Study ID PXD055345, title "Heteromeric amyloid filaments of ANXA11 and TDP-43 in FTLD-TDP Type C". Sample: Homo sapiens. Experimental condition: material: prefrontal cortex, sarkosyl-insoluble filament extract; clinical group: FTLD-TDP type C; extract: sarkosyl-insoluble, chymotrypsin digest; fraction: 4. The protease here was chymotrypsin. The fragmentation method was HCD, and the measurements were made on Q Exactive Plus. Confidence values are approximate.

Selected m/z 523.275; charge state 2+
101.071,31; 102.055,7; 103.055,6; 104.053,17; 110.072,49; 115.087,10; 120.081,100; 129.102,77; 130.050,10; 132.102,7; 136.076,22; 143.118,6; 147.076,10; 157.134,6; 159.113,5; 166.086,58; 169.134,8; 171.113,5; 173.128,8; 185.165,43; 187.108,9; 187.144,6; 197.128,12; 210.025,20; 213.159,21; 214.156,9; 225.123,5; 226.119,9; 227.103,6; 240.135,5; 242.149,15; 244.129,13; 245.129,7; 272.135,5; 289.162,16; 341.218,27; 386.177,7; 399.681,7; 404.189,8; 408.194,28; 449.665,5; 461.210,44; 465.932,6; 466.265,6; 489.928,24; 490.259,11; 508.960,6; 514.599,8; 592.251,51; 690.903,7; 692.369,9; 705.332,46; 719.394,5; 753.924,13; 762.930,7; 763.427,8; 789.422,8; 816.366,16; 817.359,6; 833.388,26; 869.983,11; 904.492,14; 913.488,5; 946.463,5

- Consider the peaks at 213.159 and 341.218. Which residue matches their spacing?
  A difference of 128.059 is observed; it matches glutamine (Q), residue mass 128.059.

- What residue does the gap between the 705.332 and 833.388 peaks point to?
  The separation is 128.056, consistent with glutamine (Q) at residue mass 128.059.

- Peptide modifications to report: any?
  The answer is no.

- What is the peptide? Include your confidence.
  VLQLMGDRN
How sure: 0.99

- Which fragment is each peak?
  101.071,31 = imm. Q; 102.055,7 = ?; 103.055,6 = ?; 104.053,17 = imm. M; 110.072,49 = ?; 115.087,10 = ?; 120.081,100 = ?; 129.102,77 = ?; 130.050,10 = ?; 132.102,7 = ?; 136.076,22 = ?; 143.118,6 = ?; 147.076,10 = ?; 157.134,6 = ?; 159.113,5 = ?; 166.086,58 = ?; 169.134,8 = ?; 171.113,5 = ?; 173.128,8 = ?; 185.165,43 = a2+; 187.108,9 = ?; 187.144,6 = ?; 197.128,12 = ?; 210.025,20 = ?; 213.159,21 = b2+; 214.156,9 = ?; 225.123,5 = ?; 226.119,9 = ?; 227.103,6 = ?; 240.135,5 = ?; 242.149,15 = ?; 244.129,13 = ?; 245.129,7 = ?; 272.135,5 = y2-NH3+; 289.162,16 = y2+; 341.218,27 = b3+; 386.177,7 = y3-H2O+; 399.681,7 = ?; 404.189,8 = y3+; 408.194,28 = y7-H2O++; 449.665,5 = ?; 461.210,44 = y4+; 465.932,6 = ?; 466.265,6 = ?; 489.928,24 = ?; 490.259,11 = ?; 508.960,6 = ?; 514.599,8 = ?; 592.251,51 = y5+; 690.903,7 = ?; 692.369,9 = ?; 705.332,46 = y6+; 719.394,5 = ?; 753.924,13 = ?; 762.930,7 = ?; 763.427,8 = ?; 789.422,8 = ?; 816.366,16 = y7-NH3+; 817.359,6 = ?; 833.388,26 = y7+; 869.983,11 = ?; 904.492,14 = ?; 913.488,5 = b8+; 946.463,5 = ?